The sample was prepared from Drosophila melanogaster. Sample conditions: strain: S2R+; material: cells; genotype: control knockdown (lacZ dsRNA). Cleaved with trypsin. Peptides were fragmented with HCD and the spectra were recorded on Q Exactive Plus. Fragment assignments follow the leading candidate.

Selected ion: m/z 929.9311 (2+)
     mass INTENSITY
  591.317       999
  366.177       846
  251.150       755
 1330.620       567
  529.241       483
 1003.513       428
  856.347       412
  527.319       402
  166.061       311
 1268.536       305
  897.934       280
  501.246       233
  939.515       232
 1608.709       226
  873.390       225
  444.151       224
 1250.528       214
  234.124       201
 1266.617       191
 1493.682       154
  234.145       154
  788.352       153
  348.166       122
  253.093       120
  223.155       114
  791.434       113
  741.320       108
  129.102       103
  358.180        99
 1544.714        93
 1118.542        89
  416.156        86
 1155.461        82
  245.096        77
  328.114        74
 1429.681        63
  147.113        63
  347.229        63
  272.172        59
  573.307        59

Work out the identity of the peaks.
129.102 [y(1)-H2O]; 147.113 [y(1)]; 223.155 [a(2)]; 234.145 [y(2)]; 245.096 [int(PM[Oxidation])]; 251.150 [b(2)]; 253.093 [int(HD)]; 328.114 [int(PDD)]; 347.229 [y(3)]; 348.166 [b(3)-H2O]; 358.180 [int(IPM[Oxidation])]; 366.177 [b(3)]; 416.156 [int(HDY)]; 501.246 [a(4)]; 527.319 [y(5)-CH4SO]; 529.241 [b(4)]; 573.307 [y(5)-H2O]; 591.317 [y(5)]; 741.320 [b(6)]; 791.434 [y(7)]; 856.347 [b(7)]; 873.390 [y(15)++]; 897.934 [precursor-CH4SO++]; 939.515 [y(9)-CH4SO]; 1003.513 [y(9)]; 1118.542 [y(10)]; 1155.461 [b(10)]; 1250.528 [b(11)-H2O]; 1266.617 [y(12)-CH4SO]; 1268.536 [b(11)]; 1330.620 [y(12)]; 1429.681 [y(13)-CH4SO]; 1493.682 [y(13)]; 1544.714 [y(14)-CH4SO]; 1608.709 [y(14)]

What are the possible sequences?
IHDYPDDPDSIPM[Oxidation]ISK [99%]

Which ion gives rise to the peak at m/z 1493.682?
m/z 1493.682 is labelled y(13), which refers to the last 13 residues (YPDDPDSIPMISK), charge 1+.

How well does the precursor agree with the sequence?
The error is +1.2 ppm, given a calculated m/z of 929.9300.

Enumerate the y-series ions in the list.
y1, y2, y3, y5, y7, y9, y10, y12, y13, y14 and y15.